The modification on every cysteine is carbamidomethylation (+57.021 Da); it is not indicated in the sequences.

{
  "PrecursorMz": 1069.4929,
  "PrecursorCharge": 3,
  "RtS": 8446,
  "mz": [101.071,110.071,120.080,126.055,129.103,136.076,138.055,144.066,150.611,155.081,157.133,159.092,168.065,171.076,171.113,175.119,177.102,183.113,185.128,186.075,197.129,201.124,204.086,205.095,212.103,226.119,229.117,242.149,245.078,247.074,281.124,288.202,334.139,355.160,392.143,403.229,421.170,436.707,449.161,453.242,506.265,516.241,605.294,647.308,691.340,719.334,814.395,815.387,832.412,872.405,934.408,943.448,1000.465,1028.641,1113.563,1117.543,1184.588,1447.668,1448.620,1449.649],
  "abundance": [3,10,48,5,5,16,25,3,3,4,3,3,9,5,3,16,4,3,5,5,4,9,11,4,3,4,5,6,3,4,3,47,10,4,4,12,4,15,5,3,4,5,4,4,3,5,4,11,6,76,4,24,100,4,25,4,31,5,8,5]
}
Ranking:
* FGESIANLGDIDNDGFEDIAIGAPQEDDLR (firm, 99%)
Modified residues: none
Elemental formula: C137H208N36O53
Precursor error: -3.7 ppm
Protein match: Integrin alpha-4 (Itga4, Q00651)
Protein positions: 375-404
Protein's organism: Mus musculus
Precursor neutral mass: 3205.457 Da
Order taken from the database: F1-G2, I5-A6, G9-I11, D12-I19, P24-D27
What each peak is: 175.119 y1 | 288.202 y2 | 403.229 y3 | 872.405 y7 | 436.707 y7^2 | 943.448 y8 | 1000.465 y9 | 1113.563 y10 | 1184.588 y11 | 205.095 b2 | 334.139 b3 | 421.170 b4 | 605.294 b6 | 719.334 b7 | 832.412 b8 | 1117.543 b11 | 516.241 b5-18 | 815.387 b8-17 | 177.102 a2 | 691.340 a7 | 157.133 internal IA-28 | 171.113 internal LG | 183.113 internal SI-18 | 185.128 internal IA | 201.124 internal SI | 226.119 internal PQ | 229.117 internal DI | 242.149 internal AIG | 245.078 internal ED | 355.160 internal PQE | 392.143 internal FED | 101.071 immonium Q | 120.080 immonium F

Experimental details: Species: Mus musculus. Serial centrifugation of culture supernatant, 100,000 g pellet; NP-40 lysis, DTT/iodoacetamide, two-step trypsin digestion; C18 nanoLC 220 min gradient, Q Exactive data-dependent top15 HCD. Sample conditions: strain: RAW264.7; material: small extracellular vesicles from maturing osteoclasts; treatment: RANKL 100 ng/mL and M-CSF 10 ng/mL; medium: alpha-MEM with 10% FBS; extract: 100,000 g pellet, tryptic digest. The proteins had been digested by trypsin. Spectrometer: Q Exactive.